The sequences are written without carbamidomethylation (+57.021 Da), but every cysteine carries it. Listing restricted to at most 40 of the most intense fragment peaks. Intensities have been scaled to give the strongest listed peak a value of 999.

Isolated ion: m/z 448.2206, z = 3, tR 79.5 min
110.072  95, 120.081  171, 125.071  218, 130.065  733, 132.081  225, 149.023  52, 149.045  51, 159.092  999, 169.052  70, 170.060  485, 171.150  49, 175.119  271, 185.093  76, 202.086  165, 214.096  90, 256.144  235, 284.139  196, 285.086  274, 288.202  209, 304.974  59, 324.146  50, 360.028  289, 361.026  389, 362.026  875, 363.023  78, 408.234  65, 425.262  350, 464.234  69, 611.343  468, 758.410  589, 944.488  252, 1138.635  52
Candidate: WDPWFWHIR
Estimated probability: 0.99
Elemental formula: C69H83N17O12; Precursor error: -0.6 ppm; Explained intensity: 49%; Observed mass: 1341.640 Da
Fragment matches: 110.072 (imm. H); 120.081 (imm. F); 159.092 (imm. W); 175.119 (y1); 256.144 (PW-CO internal); 284.139 (PW internal); 288.202 (y2); 324.146 (WH internal); 408.234 (y3-NH3); 425.262 (y3); 464.234 (y6-NH3^2); 611.343 (y4); 758.410 (y5); 944.488 (y6)

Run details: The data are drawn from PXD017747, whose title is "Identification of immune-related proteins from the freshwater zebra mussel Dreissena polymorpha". Sample from Dreissena polymorpha. Proteins were proteolysed with trypsin. Analysis was carried out on Q Exactive HF.